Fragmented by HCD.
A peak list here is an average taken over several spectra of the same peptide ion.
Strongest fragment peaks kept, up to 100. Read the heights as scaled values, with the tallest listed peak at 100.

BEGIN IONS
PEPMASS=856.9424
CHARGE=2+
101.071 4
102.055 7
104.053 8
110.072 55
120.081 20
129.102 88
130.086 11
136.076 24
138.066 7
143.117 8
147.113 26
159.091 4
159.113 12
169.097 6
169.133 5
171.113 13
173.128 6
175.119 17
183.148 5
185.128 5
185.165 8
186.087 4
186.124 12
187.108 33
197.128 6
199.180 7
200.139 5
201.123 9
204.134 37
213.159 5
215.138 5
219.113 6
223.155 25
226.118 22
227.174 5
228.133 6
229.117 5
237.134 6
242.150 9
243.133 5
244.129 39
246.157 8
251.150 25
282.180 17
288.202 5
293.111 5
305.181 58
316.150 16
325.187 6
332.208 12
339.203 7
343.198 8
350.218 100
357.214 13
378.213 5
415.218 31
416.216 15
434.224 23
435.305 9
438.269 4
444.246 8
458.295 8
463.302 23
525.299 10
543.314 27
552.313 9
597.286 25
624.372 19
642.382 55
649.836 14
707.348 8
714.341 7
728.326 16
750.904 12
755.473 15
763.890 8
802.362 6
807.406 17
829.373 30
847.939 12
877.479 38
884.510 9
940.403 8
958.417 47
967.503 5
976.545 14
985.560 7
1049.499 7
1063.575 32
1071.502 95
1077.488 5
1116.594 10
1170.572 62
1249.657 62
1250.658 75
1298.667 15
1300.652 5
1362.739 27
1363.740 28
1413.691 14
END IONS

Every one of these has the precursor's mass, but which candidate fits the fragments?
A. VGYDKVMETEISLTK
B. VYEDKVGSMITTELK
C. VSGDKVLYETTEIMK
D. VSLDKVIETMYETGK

Candidate D. Looking at matched b and y ions, we get 2 for A, 2 for B, 7 for C and 23 for D.

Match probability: 0.99
Fragment assignments: 102.055 = immonium E | 104.053 = immonium M | 129.102 = y1-H2O | 130.086 = y1-NH3 | 136.076 = immonium Y | 147.113 = y1 | 159.113 = a2 | 169.097 = b2-H2O | 173.128 = internal-SL-CO | 185.165 = internal-VI-CO | 186.124 = y2-H2O | 187.108 = b2 | 201.123 = internal-SL | 204.134 = y2 | 213.159 = internal-VI | 215.138 = internal-IE-CO | 229.117 = internal-LD | 243.133 = internal-IE | 244.129 = internal-DK | 282.180 = b3-H2O | 293.111 = internal-YE | 305.181 = y3 | 316.150 = internal-SLD | 343.198 = internal-DKV | 357.214 = internal-LDK | 415.218 = b4 | 416.216 = y4-H2O | 434.224 = y4 | 444.246 = internal-SLDK | 525.299 = b5-H2O | 543.314 = b5 | 597.286 = y5 | 624.372 = b6-H2O | 642.382 = b6 | 649.836 = y11^2+ | 707.348 = y12^2+ | 728.326 = y6 | 763.890 = y13^2+ | 807.406 = y14^2+ | 829.373 = y7 | 847.939 = prec-H2O^2+ | 884.510 = b8 | 940.403 = y8-H2O | 958.417 = y8 | 985.560 = b9 | 1071.502 = y9 | 1116.594 = b10 | 1170.572 = y10 | 1298.667 = y11 | 1413.691 = y12